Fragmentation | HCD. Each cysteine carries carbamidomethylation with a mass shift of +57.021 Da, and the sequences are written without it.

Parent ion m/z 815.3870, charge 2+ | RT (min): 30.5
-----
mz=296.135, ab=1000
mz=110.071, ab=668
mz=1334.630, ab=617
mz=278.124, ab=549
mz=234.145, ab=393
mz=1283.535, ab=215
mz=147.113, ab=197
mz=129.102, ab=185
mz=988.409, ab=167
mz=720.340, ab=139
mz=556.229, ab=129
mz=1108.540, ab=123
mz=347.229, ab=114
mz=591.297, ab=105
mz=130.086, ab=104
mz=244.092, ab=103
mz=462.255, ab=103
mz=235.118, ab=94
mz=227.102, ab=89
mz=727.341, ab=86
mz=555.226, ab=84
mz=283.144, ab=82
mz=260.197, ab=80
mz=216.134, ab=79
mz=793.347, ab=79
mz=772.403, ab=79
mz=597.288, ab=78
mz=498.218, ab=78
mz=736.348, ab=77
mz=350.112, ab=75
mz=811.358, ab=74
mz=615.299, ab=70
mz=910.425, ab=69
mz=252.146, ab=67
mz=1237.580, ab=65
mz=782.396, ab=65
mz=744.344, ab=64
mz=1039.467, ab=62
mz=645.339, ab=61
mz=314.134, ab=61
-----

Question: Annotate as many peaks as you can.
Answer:
ion	m/z
immonium H	110.071
y(1)-H2O	129.102
y(1)-NH3	130.086
y(1)	147.113
y(2)-H2O	216.134
PE internal	227.102
y(2)	234.145
HP internal	235.118
b(3)-H2O	278.124
b(3)	296.135
PES internal	314.134
y(3)	347.229
y(4)	462.255
y(5)	591.297
PESTTV internal	615.299
y(6)	720.340
y(13)-H2O 2+	727.341
y(13) 2+	736.348
b(8)-H2O	793.347
b(8)	811.358
b(9)	910.425
b(10)	1039.467
y(10)	1108.540
y(11)	1237.580
b(12)	1283.535
y(12)	1334.630

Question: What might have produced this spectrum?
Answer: SAHPESTTVEEDISK
Certainty: 99%